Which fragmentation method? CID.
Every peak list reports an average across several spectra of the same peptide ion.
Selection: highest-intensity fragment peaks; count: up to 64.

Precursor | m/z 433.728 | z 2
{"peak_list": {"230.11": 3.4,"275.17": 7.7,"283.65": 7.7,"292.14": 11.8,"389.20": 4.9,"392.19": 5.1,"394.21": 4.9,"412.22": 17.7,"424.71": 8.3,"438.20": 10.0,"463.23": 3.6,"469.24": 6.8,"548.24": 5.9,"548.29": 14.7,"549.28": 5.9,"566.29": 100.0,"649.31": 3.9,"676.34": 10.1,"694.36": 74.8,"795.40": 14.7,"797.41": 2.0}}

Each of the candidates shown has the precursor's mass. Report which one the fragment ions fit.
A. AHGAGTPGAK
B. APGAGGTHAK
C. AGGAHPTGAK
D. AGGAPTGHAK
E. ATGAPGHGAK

Choose E, ATGAPGHGAK.

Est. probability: 99%
Ion assignments: 275.17: y_3; 412.22: y_4; 469.24: y_5; 566.29: y_6; 283.65: y_6²⁺; 694.36: y_8; 795.40: y_9; 230.11: b_3; 649.31: b_8; 394.21: y_4-H2O; 549.28: y_6-NH3; 389.20: y_9-H2O²⁺; 424.71: precursor-H2O²⁺; 292.14: int PGH